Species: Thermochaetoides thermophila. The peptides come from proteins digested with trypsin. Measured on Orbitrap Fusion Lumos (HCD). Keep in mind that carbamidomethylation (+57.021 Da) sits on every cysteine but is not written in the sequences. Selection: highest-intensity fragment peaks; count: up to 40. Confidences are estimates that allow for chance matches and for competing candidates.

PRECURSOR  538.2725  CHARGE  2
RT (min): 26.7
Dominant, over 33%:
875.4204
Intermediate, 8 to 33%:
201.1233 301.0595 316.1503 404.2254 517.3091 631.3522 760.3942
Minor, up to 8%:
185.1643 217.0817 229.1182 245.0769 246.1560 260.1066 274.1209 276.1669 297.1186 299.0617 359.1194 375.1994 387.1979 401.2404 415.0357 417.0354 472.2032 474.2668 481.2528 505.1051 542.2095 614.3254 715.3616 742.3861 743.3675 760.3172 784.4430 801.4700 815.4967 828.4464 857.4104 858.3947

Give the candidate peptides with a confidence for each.
* SLDENLQTR - 99%

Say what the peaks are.
b(2) at 201.1233 | DE-CO internal at 217.0817 | LD internal at 229.1182 | DE internal at 245.0769 | y(2) at 276.1669 | b(3) at 316.1503 | DEN internal at 359.1194 | y(3)-NH3 at 387.1979 | y(3) at 404.2254 | LDEN internal at 472.2032 | y(4) at 517.3091 | b(5)-NH3 at 542.2095 | y(5)-NH3 at 614.3254 | y(5) at 631.3522 | y(6)-H2O at 742.3861 | y(6)-NH3 at 743.3675 | y(6) at 760.3942 | y(7)-H2O at 857.4104 | y(7)-NH3 at 858.3947 | y(7) at 875.4204

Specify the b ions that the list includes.
b2 and b3.

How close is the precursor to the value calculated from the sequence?
The m/z calculates to 538.2726, so the error is -0.1 ppm.

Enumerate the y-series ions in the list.
y2, y3, y4, y5, y6 and y7.

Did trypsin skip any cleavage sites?
Zero missed sites.